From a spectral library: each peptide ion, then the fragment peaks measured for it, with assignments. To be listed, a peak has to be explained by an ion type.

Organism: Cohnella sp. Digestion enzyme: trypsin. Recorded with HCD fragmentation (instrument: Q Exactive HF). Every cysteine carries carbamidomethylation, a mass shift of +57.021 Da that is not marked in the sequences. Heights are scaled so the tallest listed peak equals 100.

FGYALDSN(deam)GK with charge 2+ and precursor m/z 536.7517
[
136.076 (100) "imm(Y)"
120.081 (89) "imm(F)"
129.103 (74) "y1-18"
187.108 (63) "y2-17"
302.135 (56) "y3-17"
705.341 (48) "y7"
925.434 (32) "y9"
634.305 (28) "y6"
147.113 (25) "y1"
205.097 (19) "b2"
130.086 (18) "y1-17"
521.220 (17) "y5"
868.414 (14) "y8"
406.194 (13) "y4"
204.135 (12) "y2"
]
Conf.: 90%